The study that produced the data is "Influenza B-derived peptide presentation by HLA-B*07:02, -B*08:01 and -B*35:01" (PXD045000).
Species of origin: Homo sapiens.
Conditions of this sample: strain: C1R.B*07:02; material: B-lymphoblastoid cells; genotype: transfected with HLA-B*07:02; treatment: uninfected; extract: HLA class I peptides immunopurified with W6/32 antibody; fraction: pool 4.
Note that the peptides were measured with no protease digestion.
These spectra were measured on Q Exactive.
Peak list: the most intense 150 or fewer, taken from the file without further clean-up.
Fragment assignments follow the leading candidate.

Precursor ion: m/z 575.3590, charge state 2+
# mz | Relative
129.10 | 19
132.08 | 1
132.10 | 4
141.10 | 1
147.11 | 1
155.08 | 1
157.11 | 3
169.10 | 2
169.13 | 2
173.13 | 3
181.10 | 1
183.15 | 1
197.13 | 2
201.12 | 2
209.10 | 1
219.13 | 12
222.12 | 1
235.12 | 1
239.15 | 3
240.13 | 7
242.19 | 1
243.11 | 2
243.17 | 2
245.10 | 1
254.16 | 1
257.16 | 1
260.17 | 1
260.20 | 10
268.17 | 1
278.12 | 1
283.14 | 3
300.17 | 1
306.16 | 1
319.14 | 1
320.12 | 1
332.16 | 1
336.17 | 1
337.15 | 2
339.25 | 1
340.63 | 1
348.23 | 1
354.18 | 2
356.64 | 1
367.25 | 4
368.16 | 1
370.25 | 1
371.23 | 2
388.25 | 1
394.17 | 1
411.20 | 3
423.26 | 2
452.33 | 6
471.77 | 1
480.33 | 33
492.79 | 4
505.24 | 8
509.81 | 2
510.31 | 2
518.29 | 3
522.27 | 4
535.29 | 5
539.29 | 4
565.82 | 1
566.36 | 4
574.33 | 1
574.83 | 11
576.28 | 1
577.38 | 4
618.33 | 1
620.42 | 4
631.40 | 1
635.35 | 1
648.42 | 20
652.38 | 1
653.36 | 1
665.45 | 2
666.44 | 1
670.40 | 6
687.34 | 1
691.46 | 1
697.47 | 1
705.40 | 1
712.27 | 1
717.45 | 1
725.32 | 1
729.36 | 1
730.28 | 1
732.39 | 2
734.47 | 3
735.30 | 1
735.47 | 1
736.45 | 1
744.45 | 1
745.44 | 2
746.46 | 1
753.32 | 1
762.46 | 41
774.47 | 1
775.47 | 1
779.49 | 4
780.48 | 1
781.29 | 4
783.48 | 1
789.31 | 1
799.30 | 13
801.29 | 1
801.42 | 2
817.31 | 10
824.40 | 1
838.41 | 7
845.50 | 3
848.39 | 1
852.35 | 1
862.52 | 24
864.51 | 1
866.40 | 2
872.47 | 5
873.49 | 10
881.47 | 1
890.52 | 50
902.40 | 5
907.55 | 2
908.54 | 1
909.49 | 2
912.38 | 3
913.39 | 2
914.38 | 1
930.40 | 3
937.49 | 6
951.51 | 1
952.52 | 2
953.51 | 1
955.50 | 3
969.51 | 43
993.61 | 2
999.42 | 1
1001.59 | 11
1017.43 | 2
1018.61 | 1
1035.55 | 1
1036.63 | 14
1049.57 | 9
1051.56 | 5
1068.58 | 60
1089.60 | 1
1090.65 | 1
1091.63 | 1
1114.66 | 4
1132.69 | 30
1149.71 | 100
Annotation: 132.10 = y1 | 260.20 = y2 | 388.25 = y3 | 783.48 = y7 | 993.61 = y9 | 254.16 = b2 | 367.25 = b3 | 480.33 = b4 | 577.38 = b5 | 648.42 = b6 | 762.46 = b7 | 890.52 = b8 | 1018.61 = b9 | 509.81 = b9++ | 242.19 = y2-H2O | 243.17 = y2-NH3 | 370.25 = y3-H2O | 371.23 = y3-NH3 | 653.36 = y6-NH3 | 631.40 = b6-NH3 | 744.45 = b7-H2O | 745.44 = b7-NH3 | 873.49 = b8-NH3 | 1001.59 = b9-NH3 | 339.25 = a3 | 452.33 = a4 | 620.42 = a6 | 862.52 = a8 | 1149.71 = precursor | 283.14 = int(PAN) | 411.20 = int(PANQ) | 539.29 = int(PANQK)
Best match: RPILPANQKL
Certainty: very high, 99%
Close rivals: none found
Precursor mass error: +0.4 ppm | Bond coverage: 9 of 9 | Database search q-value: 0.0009 | Protein: Microprocessor complex subunit DGCR8 (DGCR8, Q8WYQ5) | Location: 480-489 | Organism: Homo sapiens | Neutral mass: 1148.703 Da